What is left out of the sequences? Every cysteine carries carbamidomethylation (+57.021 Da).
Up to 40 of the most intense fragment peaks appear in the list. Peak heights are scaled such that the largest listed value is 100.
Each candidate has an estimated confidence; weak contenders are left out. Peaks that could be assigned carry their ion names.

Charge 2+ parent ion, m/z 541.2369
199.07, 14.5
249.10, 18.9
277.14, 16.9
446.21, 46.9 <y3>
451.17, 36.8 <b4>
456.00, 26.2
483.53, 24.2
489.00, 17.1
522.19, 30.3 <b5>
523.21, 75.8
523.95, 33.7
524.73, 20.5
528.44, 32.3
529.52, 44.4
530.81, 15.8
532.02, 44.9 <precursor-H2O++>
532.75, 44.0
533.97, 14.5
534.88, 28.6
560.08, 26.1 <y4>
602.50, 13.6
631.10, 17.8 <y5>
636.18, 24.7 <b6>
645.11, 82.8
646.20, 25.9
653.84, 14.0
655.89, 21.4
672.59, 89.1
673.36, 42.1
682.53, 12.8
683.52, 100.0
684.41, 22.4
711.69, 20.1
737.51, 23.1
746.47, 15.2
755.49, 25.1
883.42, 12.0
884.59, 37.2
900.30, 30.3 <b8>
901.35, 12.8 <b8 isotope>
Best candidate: GM(ox)FVANYTY
Chance of being right: 98%
Other candidates: none
PTMs: oxidation on M2
Monoisotopic mass: 1080.4586 Da
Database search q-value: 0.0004
Observed mass: 1080.459 Da

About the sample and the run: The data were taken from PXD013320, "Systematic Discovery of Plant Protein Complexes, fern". Species: Ceratopteris richardii. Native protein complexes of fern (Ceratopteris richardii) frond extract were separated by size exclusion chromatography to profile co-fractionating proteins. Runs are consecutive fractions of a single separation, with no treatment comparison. Sample conditions: run type: fraction series; material: frond extract; extract: native extract, size exclusion chromatography. Peptides were produced with trypsin as the protease. Which instrument? Orbitrap Fusion. Fragments were measured at unit resolution, so match them within 0.5 m/z.